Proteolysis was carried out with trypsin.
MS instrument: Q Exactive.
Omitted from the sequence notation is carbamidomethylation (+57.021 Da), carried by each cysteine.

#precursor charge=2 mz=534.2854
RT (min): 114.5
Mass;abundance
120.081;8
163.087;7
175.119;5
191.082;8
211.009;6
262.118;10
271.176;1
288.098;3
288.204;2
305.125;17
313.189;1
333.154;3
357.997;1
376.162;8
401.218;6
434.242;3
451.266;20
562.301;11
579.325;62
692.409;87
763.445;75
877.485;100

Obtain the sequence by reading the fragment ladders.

In neutral form, the 2+ precursor at m/z 534.2854 has a mass of 1066.556 Da.

The y-ion series, read from the C-terminus, with a start of 19.018 (water plus a proton):
y1 175.119: +156.101 = R
y2 288.204: +113.085 = L/I
y3 451.266: +163.062 = Y
y4 579.325: +128.059 = Q
y5 692.409: +113.084 = L/I
y6 763.445: +71.036 = A
y7 877.485: +114.040 = N
Subtract the last y ion from the whole peptide (MH+): 190.08 = F with the terminal +43.01

b ions, from the N-terminus, starting at a proton (1.007):
b1 191.082: +190.075 = F with the terminal +43.01
b2 305.125: +114.043 = N
b3 376.162: +71.037 = A

Record: peptide (carb)-FNALQYLR, matched; mass 1066.556 Da, calculated. The masses do not tell L from I, so that choice is not read from the ladders.

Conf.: 85%
Fragment assignments: 175.12 (y1) | 288.20 (y2) | 451.27 (y3) | 579.33 (y4) | 692.41 (y5) | 763.45 (y6) | 877.49 (y7) | 191.08 (b1) | 305.13 (b2) | 376.16 (b3) | 271.18 (y2-NH3) | 434.24 (y3-NH3) | 562.30 (y4-NH3) | 288.10 (b2-NH3) | 163.09 (a1) | 313.19 (ALQ internal) | 120.08 (Imm-F)